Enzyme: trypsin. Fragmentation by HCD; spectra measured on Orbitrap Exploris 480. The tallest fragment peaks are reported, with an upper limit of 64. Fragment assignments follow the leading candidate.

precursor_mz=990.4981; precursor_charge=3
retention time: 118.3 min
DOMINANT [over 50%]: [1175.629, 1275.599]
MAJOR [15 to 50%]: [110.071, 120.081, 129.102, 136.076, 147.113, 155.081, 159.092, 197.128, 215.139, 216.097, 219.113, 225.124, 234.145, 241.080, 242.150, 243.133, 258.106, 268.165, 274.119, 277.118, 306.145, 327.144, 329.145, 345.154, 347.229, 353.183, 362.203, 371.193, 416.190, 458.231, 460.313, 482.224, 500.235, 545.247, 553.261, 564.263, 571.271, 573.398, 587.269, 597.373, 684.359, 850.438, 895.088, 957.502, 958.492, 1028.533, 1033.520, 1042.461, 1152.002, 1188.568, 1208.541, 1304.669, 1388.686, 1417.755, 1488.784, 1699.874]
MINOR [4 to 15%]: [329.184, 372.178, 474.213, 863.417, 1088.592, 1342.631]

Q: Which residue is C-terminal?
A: K (lysine).

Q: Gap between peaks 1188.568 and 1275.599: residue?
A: The gap equals 87.031 and corresponds to serine (S), which has a residue mass of 87.032.

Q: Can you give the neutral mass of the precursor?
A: The neutral mass is 2968.472 Da, from (m/z − 1.00728) × 3.

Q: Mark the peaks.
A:
147.113	y1+ +K
234.145	y2+ +S
347.229	y3+ +L
460.313	y4+ +L
597.373	y5+ +H
957.502	y9+
1028.533	y10+ +A
1188.568	y11+ +C[+57.0215]
1275.599	y12+ +S
1388.686	y13+ +I
1699.874	y16+ +PTL
850.438	y16++
243.133	b2+ +EI
371.193	b3+ +Q
500.235	b4+ +E
571.271	b5+ +A
684.359	b6+ +L
129.102	y1-H2O+
225.124	b2-H2O+
353.183	b3-H2O+
482.224	b4-H2O+
553.261	b5-H2O+
215.139	a2+
216.097	int(SQ)
242.150	int(IQ)
258.106	int(QE)
329.145	int(QEA)
329.184	int(LSQ)
372.178	int(LEE)
110.071	Imm-H

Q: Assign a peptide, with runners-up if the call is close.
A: {"EIQEALSQLEEPTLISC[+57.0215]AGSTDHLLSK": 0.99}

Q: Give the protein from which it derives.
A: Huntingtin-interacting protein 1 (Hip1, Q8VD75), residues 626 to 652.